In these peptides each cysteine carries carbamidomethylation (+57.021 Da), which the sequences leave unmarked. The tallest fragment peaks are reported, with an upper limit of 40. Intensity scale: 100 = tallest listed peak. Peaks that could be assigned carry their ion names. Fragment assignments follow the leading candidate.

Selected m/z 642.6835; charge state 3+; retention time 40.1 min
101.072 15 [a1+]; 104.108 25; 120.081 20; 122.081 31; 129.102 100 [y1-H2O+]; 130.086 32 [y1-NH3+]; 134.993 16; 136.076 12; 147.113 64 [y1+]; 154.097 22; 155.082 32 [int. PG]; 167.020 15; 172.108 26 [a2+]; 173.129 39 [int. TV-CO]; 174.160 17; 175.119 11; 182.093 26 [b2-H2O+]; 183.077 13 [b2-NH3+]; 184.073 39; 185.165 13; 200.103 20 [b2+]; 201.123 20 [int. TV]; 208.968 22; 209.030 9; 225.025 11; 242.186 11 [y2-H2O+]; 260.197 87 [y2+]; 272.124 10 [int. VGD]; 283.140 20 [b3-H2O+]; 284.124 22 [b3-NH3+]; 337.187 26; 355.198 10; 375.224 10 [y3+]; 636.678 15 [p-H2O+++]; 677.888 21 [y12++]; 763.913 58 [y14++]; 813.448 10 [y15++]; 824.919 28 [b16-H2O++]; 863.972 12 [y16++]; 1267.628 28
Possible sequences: {"QATVGDVNTERPGLLDLK": "90%"}
Formula: C82H140N24O29; Calculated mass: 1925.0218 Da; Precursor error: +3.6 ppm; Explained intensity: 68%; Measured neutral mass: 1925.029 Da; Stretches of unproven order: Q1-A2, G5-D6, V7-L15

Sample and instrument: Organism(s): Macrostomum lignano. Recorded for this sample: strain: DV1. The digesting enzyme was trypsin. MS instrument: Q Exactive | fragmentation: HCD.